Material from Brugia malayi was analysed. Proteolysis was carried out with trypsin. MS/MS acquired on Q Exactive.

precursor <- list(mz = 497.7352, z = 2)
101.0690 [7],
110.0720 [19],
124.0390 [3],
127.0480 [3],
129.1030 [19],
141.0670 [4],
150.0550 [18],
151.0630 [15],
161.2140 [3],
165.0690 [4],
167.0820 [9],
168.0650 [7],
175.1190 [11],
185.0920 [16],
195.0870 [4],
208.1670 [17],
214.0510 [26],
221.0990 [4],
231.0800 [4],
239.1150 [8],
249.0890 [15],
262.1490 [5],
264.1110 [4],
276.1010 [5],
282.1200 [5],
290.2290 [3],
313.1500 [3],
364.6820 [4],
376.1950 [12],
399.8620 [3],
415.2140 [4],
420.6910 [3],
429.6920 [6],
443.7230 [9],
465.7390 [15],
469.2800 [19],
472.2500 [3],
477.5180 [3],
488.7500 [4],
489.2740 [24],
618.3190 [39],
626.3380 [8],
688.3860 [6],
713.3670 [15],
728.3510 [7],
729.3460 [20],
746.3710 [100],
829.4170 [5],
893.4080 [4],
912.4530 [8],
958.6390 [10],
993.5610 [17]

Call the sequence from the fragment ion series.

From precursor m/z 497.7352 and charge 2+, the neutral mass comes to 993.456 Da.

y ions: C-terminus first, starting mass water plus a proton (19.018):
y1 175.1190: +156.1012 = R
y2 262.1490: +87.0300 = S
y3 376.1950: +114.0460 = N
y4 489.2740: +113.0790 = L/I
y5 618.3190: +129.0450 = E
y6 746.3710: +128.0520 = Q
y7 893.4080: +147.0370 = M(+15.99)
The last y ion falls 101.06 short of MH+, which corresponds to T

The matching sequence is TM[+15.9949]QELNSR, which has a calculated mass of 993.455 Da. These steps cannot tell L from I.

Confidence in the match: 0.99
Peaks accounted for: y6 746.3710, y5 618.3190, y4 489.2740, y6-NH3 729.3460, b2-CH4SO 185.0920, b2 249.0890, y3 376.1950, y1 175.1190, Q immonium 101.0690, y6-H2O 728.3510, y2 262.1490, internal-M[+15.9949]Q 276.1010, y6-H2O²⁺ 364.6820, b2-H2O 231.0800, a2 221.0990, y7 893.4080, b3-CH4SO 313.1500, y4-NH3 472.2500